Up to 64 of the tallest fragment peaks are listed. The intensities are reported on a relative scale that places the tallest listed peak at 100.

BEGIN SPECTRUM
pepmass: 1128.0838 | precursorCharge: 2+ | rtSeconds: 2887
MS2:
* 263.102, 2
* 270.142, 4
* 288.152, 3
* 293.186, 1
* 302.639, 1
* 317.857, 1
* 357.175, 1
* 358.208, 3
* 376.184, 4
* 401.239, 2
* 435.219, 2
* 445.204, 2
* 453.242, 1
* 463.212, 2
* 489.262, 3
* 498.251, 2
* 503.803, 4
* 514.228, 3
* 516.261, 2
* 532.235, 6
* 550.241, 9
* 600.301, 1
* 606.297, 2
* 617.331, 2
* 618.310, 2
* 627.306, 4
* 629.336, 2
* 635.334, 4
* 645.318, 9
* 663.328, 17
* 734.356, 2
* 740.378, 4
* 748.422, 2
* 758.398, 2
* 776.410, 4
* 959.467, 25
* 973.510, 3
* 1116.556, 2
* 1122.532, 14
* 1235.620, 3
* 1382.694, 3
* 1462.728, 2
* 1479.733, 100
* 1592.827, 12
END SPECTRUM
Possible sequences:
1. SSLFDIIPFLYPQQVGDTSK (0.99)
Modifications: none
Formula: C105H159N23O32
Monoisotopic mass: 2254.1522 Da
Precursor error: +0.4 ppm
Share of listed intensity explained: 87%
Cleavages seen: 11 of 19
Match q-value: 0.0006
Matched peaks:
606.297  y6
734.356  y7
959.467  y9
1122.532  y10
1235.620  y11
618.310  y11++
1382.694  y12
1479.733  y13
740.378  y13++
1592.827  y14
288.152  b3
435.219  b4
550.241  b5
663.328  b6
776.410  b7
270.142  b3-H2O
532.235  b5-H2O
645.318  b6-H2O
758.398  b7-H2O
635.334  a6
263.102  FD internal
358.208  IPF internal
376.184  LFD internal
453.242  PQQV internal
463.212  SLFD internal
489.262  LFDI internal

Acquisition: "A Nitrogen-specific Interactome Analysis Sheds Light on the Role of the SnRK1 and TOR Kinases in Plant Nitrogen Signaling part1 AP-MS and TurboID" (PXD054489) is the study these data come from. The specimen is from Arabidopsis thaliana. The study maps nitrogen-dependent interactomes of the SnRK1 and TOR kinase complexes in Arabidopsis PSB-D cell suspension cultures. Bait fusions were analysed by GSrhino affinity purification or TurboID proximity labeling, in triplicate, under 48 h nitrogen starvation or after 1 mM KNO3 repletion (15 min or 1 h), with wild-type or GFP-TurboID negative controls. Recorded for this sample: strain: PSB-D cell culture; material: cell suspension culture cells. The protease here was trypsin. Spectrometer: Q Exactive.